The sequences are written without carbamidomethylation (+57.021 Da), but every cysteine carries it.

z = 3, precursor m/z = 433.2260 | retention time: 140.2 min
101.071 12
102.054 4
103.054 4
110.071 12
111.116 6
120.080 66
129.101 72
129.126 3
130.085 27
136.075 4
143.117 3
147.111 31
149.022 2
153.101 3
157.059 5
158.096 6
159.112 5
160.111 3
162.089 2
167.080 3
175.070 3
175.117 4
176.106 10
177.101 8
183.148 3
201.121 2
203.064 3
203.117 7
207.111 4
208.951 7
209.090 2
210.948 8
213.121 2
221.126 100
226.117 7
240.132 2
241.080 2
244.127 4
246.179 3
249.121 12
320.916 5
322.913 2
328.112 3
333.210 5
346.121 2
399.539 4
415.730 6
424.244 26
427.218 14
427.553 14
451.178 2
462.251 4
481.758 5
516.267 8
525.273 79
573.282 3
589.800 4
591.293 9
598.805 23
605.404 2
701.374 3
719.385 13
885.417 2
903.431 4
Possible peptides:
1. TFSDKKEESVK, secure, 99%
Mods: none
Matched intensity: 78%
Bond coverage: 10 of 10
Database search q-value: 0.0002
Stretches of unproven order: none
Interpreted peaks:
imm. E: 102.054
imm. F: 120.080
y1-H2O: 129.101
y1-NH3: 130.085
y1: 147.111
internal SD-CO: 175.070
internal SD: 203.064
a2: 221.126
internal DK: 244.127
y2: 246.179
b2: 249.121
internal EES-H2O: 328.112
y3: 333.210
internal EES: 346.121
y10³⁺: 399.539
y7-NH3²⁺: 415.730
y7²⁺: 424.244
parent-H2O³⁺: 427.218
parent-H2O³⁺ iso1: 427.553
b4: 451.178
y4: 462.251
y8²⁺: 481.758
y9-H2O²⁺: 516.267
y9²⁺: 525.273
y5-H2O: 573.282
y10-H2O²⁺: 589.800
y5: 591.293
y10²⁺: 598.805
y6-H2O: 701.374
y6: 719.385

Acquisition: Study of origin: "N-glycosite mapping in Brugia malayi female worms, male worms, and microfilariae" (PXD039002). The sample analysed here came from Brugia malayi. Sample details: material: whole worms; time: adult male; treatment: PNGase F deglycosylation in 18O water; extract: total tryptic peptides (no enrichment). enzyme=trypsin. Instrument: Q Exactive.